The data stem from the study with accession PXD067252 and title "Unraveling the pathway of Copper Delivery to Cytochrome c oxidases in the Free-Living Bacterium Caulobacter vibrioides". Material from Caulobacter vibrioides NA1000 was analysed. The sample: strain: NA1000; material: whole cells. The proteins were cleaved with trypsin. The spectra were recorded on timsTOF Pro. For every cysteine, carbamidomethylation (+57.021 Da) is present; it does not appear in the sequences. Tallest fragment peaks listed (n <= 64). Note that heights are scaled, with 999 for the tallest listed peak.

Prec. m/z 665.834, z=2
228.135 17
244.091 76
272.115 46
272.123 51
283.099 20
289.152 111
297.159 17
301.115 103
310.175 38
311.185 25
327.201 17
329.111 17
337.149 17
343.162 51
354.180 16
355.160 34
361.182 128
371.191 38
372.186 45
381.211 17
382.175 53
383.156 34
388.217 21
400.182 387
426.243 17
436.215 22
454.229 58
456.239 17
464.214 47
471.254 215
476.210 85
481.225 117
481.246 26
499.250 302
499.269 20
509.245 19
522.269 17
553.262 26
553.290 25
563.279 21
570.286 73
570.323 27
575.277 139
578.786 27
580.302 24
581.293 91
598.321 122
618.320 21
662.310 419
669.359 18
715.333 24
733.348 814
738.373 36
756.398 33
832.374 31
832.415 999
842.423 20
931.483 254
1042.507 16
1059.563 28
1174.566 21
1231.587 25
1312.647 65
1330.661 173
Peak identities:
| m/z | ion |
|---|---|
| 228.135 | internal QV |
| 244.091 | internal DQ |
| 272.123 | b3+ |
| 301.115 | internal GDQ |
| 327.201 | internal QVV |
| 343.162 | internal DQV |
| 361.182 | y3+ |
| 372.186 | a4+ |
| 382.175 | b4-H2O+ |
| 383.156 | b4-NH3+ |
| 400.182 | b4+ |
| 471.254 | a5+ |
| 476.210 | y4+ |
| 481.246 | b5-H2O+ |
| 499.250 | b5+ |
| 570.323 | a6+ |
| 575.277 | y5+ |
| 578.786 | y11-H2O++ |
| 580.302 | b6-H2O+ |
| 581.293 | b6-NH3+ |
| 598.321 | b6+ |
| 662.310 | y6+ |
| 669.359 | b7+ |
| 715.333 | y7-H2O+ |
| 733.348 | y7+ |
| 738.373 | b8-H2O+ |
| 832.415 | y8+ |
| 931.483 | y9+ |
| 1042.507 | y10-NH3+ |
| 1174.566 | y11+ |
| 1231.587 | y12+ |
| 1330.661 | precursor+ |
Match: VGDQVVASVDADR 0.99
Chemical formula: C54H91N17O22 | Share of listed intensity explained: 81% | Cleavages seen: 10 of 12 | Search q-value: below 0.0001 | Precursor neutral mass: 1329.653 Da | Order not shown by the fragments: A11-R13